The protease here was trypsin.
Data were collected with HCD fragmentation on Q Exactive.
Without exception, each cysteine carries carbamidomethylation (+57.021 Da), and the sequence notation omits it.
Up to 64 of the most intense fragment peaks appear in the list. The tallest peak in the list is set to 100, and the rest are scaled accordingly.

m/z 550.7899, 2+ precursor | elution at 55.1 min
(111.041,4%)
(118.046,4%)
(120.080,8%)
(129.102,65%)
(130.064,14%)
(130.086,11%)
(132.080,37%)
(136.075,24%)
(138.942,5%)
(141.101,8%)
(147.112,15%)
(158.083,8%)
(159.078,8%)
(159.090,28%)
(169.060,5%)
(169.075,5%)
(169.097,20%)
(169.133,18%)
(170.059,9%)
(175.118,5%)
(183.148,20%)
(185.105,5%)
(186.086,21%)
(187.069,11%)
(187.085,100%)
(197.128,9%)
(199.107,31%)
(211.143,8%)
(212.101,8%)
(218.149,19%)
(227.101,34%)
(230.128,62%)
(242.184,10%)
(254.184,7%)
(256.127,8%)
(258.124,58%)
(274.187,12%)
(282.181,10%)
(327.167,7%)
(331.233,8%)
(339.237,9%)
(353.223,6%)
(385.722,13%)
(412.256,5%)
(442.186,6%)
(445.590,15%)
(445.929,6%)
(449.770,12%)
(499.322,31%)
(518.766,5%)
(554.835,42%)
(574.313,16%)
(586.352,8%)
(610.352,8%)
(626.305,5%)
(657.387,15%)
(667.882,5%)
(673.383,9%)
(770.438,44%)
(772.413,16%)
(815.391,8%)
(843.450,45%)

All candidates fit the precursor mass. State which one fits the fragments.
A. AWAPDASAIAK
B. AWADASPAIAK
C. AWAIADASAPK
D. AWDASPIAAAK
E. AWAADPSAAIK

B

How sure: 99%
Ion assignments: 129.10 y1-18; 230.13 a2; 258.12 b2; 843.45 y9; 499.32 y5; 159.09 W immonium; 218.15 y2; 772.41 y8; 147.11 y1; 657.39 y7; 130.09 y1-17; 282.18 int. PAI; 586.35 y6; 256.13 int. ASP; 331.23 y3; 327.17 int. ASPA